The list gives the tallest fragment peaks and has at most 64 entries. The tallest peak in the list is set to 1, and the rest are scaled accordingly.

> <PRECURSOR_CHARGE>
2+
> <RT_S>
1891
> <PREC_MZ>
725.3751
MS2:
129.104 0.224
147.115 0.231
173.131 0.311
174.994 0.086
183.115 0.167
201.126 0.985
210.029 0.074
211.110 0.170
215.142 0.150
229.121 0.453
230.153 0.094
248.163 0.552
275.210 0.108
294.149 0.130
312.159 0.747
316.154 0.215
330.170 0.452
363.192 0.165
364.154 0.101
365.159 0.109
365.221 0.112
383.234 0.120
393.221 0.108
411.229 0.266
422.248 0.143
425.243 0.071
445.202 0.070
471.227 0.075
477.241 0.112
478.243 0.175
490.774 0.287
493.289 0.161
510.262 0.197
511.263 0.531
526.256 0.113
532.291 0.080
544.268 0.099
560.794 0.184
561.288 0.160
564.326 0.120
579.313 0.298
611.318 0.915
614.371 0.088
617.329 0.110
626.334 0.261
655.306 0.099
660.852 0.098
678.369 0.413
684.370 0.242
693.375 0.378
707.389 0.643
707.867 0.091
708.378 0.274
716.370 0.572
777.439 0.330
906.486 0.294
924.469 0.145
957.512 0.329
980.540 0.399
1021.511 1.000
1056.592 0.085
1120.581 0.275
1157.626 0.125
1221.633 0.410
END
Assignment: EVTVDEVNAAM[Oxidation]KK (prob. 99%)
PTMs: oxidation on M11
Molecular formula: C60H104N16O23S
Mass error: +12.1 ppm
Matched intensity: 64%
Labelled peaks:
| m/z | ion |
|---|---|
| 129.104 | y1-H2O |
| 147.115 | y1 |
| 201.126 | a2 |
| 211.110 | b2-H2O |
| 229.121 | b2 |
| 275.210 | y2 |
| 312.159 | b3-H2O |
| 316.154 | TVD internal |
| 330.170 | b3 |
| 411.229 | b4-H2O |
| 422.248 | y3 |
| 445.202 | TVDE internal |
| 493.289 | y4 |
| 511.263 | y9^2+ |
| 526.256 | b5-H2O |
| 544.268 | b5 |
| 560.794 | y10^2+ |
| 564.326 | y5 |
| 611.318 | y11^2+ |
| 614.371 | y6-CH4SO |
| 655.306 | b6-H2O |
| 660.852 | y12^2+ |
| 678.369 | y6 |
| 693.375 | p-CH4SO^2+ |
| 716.370 | p-H2O^2+ |
| 777.439 | y7 |
| 906.486 | y8 |
| 957.512 | y9-CH4SO |
| 1021.511 | y9 |
| 1120.581 | y10 |
| 1157.626 | y11-CH4SO |
| 1221.633 | y11 |

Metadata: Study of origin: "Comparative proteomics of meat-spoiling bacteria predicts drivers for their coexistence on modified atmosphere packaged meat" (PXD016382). The sample: material: bacterial cells; medium: meat simulation medium; time: exponential growth phase. Digested with trypsin. Acquired on Q Exactive HF-X with HCD.